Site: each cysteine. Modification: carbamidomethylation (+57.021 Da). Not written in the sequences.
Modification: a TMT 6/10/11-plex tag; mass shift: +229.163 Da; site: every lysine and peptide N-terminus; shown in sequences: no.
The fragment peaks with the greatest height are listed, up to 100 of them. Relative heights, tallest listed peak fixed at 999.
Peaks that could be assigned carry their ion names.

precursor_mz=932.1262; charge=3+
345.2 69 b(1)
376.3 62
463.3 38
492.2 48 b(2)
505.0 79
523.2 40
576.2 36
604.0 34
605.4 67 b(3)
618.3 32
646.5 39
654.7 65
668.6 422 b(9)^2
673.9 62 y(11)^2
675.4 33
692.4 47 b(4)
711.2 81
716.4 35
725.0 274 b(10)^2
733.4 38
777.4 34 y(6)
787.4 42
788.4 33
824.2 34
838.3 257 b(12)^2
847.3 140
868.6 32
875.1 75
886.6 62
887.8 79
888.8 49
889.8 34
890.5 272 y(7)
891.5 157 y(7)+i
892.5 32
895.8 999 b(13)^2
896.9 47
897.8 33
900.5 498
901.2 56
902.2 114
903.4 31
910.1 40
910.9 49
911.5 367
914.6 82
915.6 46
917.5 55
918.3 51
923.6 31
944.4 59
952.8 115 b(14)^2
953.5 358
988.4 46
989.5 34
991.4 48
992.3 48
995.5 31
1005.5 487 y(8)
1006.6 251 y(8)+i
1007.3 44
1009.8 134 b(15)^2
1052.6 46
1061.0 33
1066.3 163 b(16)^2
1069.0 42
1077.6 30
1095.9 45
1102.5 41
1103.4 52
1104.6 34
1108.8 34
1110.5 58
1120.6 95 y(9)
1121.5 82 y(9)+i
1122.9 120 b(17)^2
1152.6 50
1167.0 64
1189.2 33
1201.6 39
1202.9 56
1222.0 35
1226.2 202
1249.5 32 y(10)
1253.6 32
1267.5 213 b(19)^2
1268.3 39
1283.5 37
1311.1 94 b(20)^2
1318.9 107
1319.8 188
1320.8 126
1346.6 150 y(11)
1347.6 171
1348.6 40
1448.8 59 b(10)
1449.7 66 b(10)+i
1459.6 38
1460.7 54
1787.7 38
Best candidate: DFLSCRPTEIPEN(+0.98)DILLCESR
ID confidence: confident
Mods: deamidation on N13; Formula: C116[13C]4H193N30[15N]O41S2; Calculated monoisotopic mass: 2793.3516 Da; Precursor mass error: +1.8 ppm; Explained intensity: 48%; Backbone bonds with an ion: 15 of 20; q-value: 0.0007; Neutral mass: 2793.357 Da

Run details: The sample comes from Homo sapiens. The sample: run type: fraction series; strain: Jurkat; material: cells; health: T-cell acute lymphoblastic leukemia cell line; time: 4 hours; tmt channels: vehicle (DMSO) x3, ALV1 1 µM, ALV2 1 µM; fraction: 2. The protein sample was treated with trypsin for digestion. Peptides were fragmented with CID and the spectra were recorded on Orbitrap Fusion Lumos. Fragment masses are of low resolution, good to about 0.5 m/z.